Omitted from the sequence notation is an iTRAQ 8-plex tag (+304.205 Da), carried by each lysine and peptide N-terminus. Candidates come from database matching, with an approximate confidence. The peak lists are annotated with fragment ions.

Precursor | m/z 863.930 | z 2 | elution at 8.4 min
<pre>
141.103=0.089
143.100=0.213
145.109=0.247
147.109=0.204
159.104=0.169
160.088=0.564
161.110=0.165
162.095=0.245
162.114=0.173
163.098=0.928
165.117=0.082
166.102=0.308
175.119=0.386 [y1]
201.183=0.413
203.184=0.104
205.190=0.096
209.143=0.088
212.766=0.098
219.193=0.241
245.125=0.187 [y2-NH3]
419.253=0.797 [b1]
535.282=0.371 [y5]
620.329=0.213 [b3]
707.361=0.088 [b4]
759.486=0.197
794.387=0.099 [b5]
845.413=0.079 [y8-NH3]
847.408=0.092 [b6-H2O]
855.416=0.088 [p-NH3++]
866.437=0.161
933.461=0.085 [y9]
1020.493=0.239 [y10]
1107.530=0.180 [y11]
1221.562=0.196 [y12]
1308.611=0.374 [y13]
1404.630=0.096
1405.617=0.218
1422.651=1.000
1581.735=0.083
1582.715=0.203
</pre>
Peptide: NSNSSAPTESSVSR (confidence 99%)
Modified residues: only the fixed ones | Monoisotopic mass: 1725.8436 Da | Share of listed intensity explained: 35% | Bonds covered: 7 of 13 | From protein: PDS5 cohesin associated factor A (A0A3Q1EPF1) | Location: 1175-1188 | Stretches of unproven order: A6-E9, S10-S13

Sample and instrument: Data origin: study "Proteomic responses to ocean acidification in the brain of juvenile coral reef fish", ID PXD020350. Organism: Acanthochromis polyacanthus. Sample details: material: whole brain; time: juvenile, 5 weeks old; extract: protein, tryptic peptides, SCX fractionated; mixed channels: control and elevated CO2 (short-term, long-term, inter-generational) for sensitive and tolerant parental phenotypes. Proteins were subjected to digestion with trypsin. The measurements were made on Q Exactive HF.